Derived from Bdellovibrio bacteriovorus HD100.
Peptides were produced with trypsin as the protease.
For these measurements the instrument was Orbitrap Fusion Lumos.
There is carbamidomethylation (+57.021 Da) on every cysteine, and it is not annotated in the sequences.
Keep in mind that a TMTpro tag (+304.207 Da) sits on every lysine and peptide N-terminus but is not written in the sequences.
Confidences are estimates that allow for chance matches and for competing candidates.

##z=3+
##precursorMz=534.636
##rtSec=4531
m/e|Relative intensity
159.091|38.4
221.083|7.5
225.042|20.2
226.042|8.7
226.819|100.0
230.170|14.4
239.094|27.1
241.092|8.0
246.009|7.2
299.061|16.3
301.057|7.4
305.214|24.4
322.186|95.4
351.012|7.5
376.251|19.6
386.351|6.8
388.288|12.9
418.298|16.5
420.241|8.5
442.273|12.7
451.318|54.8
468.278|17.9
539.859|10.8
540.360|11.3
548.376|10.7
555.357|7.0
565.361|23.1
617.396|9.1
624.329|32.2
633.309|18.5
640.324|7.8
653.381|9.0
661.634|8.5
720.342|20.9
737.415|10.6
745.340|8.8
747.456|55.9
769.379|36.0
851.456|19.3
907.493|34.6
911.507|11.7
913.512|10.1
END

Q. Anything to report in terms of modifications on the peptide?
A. Nope.

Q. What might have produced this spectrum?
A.
  DFGLNWNK, probability 99%

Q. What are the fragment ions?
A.
159.091 → imm(W)
305.214 → whole tag
420.241 → b1
451.318 → y1
565.361 → y2
624.329 → b3
737.415 → b4
851.456 → b5

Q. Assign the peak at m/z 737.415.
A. m/z 737.415 is b4: the first 4 residues (DFGL), charge 1+.

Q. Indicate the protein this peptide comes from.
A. Putative exported protein (Bd3088, Q6MIR2), residues 162 to 169.